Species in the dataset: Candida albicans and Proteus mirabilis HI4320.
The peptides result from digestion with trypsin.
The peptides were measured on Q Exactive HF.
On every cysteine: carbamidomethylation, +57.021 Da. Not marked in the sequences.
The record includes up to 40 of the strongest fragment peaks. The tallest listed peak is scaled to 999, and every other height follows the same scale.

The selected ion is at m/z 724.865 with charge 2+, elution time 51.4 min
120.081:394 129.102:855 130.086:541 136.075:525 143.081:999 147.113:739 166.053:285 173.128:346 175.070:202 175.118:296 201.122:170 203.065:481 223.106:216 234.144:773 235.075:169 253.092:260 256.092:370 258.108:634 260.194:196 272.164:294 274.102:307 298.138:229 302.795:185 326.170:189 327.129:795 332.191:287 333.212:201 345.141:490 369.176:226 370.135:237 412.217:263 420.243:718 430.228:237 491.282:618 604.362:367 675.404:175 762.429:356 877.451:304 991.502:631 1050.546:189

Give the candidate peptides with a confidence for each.
#1 AADSINDSALASVSK | near certain

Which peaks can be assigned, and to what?
129.102 is y1-18, 130.086 is y1-17, 143.081 is b2, 147.113 is y1, 173.128 is int. SI-28, 175.070 is int. DS-28, 201.122 is int. SI, 203.065 is int. DS, 234.144 is y2, 256.092 is int. ADS-18, 258.108 is b3, 274.102 is int. ADS, 327.129 is b4-18, 333.212 is y3, 345.141 is b4, 420.243 is y4, 430.228 is y9-18^2+, 491.282 is y5, 604.362 is y6, 675.404 is y7, 762.429 is y8, 877.451 is y9, 991.502 is y10

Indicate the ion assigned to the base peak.
The peak at m/z 143.081 is the ion b2, which here means the first 2 residues (AA), charge 1+.

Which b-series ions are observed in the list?
b2, b3 and b4.

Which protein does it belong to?
Ferrous iron transport protein B (feoB, B4EZM3, Proteus mirabilis), residues 543 to 557.